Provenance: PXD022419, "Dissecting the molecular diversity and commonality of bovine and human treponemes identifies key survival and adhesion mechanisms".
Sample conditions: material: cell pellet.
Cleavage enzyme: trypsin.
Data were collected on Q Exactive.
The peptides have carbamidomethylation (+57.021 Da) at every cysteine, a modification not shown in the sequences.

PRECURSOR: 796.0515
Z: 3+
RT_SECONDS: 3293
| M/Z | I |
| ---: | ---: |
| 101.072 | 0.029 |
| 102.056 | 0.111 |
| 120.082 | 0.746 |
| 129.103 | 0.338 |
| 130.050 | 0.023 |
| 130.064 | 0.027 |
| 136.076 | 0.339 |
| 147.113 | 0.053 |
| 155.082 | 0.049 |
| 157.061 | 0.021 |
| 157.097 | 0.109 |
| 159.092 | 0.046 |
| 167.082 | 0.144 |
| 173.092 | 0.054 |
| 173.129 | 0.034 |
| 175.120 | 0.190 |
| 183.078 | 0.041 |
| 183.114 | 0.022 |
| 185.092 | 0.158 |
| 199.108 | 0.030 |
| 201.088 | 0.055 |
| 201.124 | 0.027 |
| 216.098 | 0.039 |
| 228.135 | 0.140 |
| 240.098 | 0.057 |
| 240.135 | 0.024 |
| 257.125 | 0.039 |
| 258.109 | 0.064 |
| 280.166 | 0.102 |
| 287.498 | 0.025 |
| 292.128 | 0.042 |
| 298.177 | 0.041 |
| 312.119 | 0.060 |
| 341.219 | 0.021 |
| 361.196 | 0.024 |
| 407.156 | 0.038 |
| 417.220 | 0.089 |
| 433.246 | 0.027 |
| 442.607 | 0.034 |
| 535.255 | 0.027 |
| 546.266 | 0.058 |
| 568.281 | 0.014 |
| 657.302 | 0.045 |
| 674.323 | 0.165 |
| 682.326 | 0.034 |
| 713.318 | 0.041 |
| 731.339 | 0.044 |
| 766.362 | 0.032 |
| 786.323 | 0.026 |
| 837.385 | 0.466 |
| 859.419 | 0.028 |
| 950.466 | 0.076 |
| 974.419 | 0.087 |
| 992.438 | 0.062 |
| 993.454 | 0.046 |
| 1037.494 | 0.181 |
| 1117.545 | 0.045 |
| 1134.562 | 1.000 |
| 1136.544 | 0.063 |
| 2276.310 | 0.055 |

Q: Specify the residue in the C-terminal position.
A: R, arginine.

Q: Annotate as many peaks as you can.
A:
* 1134.562 = y9
* 120.082 = F immonium
* 837.385 = y6
* 136.076 = Y immonium
* 175.120 = y1
* 1037.494 = y8
* 674.323 = y5
* 185.092 = int. PS
* 167.082 = int. PS-H2O
* 102.056 = a1
* 157.097 = int. PS-CO
* 280.166 = int. LPS-H2O
* 417.220 = y3
* 974.419 = b9-H2O
* 950.466 = y7
* 258.109 = int. EQ
* 992.438 = b9
* 312.119 = b3-H2O
* 546.266 = y4
* 240.098 = int. EQ-H2O
* 201.088 = b2
* 173.092 = a2
* 657.302 = y5-NH3
* 1117.545 = y9-NH3
* 731.339 = b6-H2O
* 292.128 = int. YQ
* 298.177 = int. LPS
* 183.078 = b2-H2O
* 407.156 = int. YGAD
* 173.129 = int. SL-CO
* 766.362 = b14-H2O++
* 101.072 = Q immonium
* 201.124 = int. SL
* 183.114 = int. SL-H2O
* 568.281 = b5-H2O

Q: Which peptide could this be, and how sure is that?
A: EAEQKYGADFLPSLYQENQR (secure, 99%)

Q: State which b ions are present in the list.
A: b2 and b9.

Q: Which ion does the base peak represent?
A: The identity of the m/z 1134.562 peak is y9: the last 9 residues (PSLYQENQR), charge 1+.